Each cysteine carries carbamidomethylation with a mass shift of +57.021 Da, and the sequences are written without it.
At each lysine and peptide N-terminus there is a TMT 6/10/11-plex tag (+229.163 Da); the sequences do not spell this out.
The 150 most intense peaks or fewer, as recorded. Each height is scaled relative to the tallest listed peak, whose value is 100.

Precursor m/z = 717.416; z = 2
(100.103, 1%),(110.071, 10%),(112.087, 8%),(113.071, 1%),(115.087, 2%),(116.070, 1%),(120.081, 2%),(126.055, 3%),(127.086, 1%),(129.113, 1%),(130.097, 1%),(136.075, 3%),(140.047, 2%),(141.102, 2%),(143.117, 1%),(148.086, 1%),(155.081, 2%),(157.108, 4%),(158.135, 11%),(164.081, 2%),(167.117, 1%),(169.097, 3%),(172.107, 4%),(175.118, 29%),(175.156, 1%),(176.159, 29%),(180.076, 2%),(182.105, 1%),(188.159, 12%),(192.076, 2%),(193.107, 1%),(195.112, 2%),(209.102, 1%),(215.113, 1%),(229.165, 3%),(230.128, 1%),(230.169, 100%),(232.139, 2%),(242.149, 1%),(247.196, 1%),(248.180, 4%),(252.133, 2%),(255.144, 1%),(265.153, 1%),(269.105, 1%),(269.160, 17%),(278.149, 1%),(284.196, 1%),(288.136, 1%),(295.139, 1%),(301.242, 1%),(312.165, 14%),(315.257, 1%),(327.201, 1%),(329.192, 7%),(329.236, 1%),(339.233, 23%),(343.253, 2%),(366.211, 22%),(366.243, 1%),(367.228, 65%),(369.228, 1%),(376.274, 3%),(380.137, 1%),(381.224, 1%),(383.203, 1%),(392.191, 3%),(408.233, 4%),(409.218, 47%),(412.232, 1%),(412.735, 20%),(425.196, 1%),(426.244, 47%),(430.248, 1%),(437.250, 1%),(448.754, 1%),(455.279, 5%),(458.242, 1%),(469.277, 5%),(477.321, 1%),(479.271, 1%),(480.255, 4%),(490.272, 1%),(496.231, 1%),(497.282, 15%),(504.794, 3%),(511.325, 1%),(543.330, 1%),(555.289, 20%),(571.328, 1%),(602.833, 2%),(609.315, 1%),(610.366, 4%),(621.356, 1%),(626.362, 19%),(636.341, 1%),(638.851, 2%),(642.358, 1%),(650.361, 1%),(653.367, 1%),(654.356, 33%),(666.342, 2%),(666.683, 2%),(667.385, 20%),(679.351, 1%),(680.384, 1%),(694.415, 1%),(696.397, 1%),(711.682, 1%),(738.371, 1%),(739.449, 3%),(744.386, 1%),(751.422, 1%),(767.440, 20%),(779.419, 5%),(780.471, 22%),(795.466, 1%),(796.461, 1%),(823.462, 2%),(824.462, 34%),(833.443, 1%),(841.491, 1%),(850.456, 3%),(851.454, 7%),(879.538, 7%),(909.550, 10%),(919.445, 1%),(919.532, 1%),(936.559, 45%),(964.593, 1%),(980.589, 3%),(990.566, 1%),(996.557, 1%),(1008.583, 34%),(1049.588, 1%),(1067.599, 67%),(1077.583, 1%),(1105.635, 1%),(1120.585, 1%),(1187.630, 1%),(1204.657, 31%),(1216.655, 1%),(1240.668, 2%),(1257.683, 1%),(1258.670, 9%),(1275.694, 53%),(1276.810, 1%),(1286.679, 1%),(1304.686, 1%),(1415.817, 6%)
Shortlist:
- HMGVLGIAPPGR | very high
Molecular formula: C61[13C]4H109N18[15N]O15S; Calculated monoisotopic mass: 1432.8176 Da; Intensity explained: 70%; Cleavages seen: 11 of 11; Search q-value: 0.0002; Protein's organism: Nematostella vectensis; Observed mass: 1432.817 Da; Stretches of unproven order: none
Assigned peaks:
175.118 y(1)+
232.139 y(2)+
329.192 y(3)+
426.244 y(4)+
497.282 y(5)+
610.366 y(6)+
667.385 y(7)+
780.471 y(8)+
879.538 y(9)+
936.559 y(10)+
1067.599 y(11)+
367.228 b(1)+
555.289 b(3)+
654.356 b(4)+
767.440 b(5)+
824.462 b(6)+
412.735 b(6)++
469.277 b(7)++
1008.583 b(8)+
504.794 b(8)++
1105.635 b(9)+
157.108 y(1)-H2O+
215.113 y(2)-NH3+
312.165 y(3)-NH3+
408.233 y(4)-H2O+
409.218 y(4)-NH3+
650.361 y(7)-NH3+
480.255 b(2)-H2O+
636.341 b(4)-H2O+
919.532 b(7)-H2O+
990.566 b(8)-H2O+
621.356 b(11)-H2O++
339.233 a(1)+
626.362 a(4)+
739.449 a(5)+
980.589 a(8)+
127.086 internal PG-CO
141.102 internal AP-CO
155.081 internal PG
167.117 internal PP-CO
169.097 internal AP
195.112 internal PP
242.149 internal GIA
252.133 internal PPG
284.196 internal LGI
288.136 internal MGV
327.201 internal GVLG
110.071 Imm-H
112.087 Imm-R-NH3
129.113 Imm-R
230.169 intact tag

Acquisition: Sample from Nematostella vectensis. Conditions of this sample: material: decellularized mesoglea (extracellular matrix). Digestion protease: trypsin. The instrument was Q Exactive.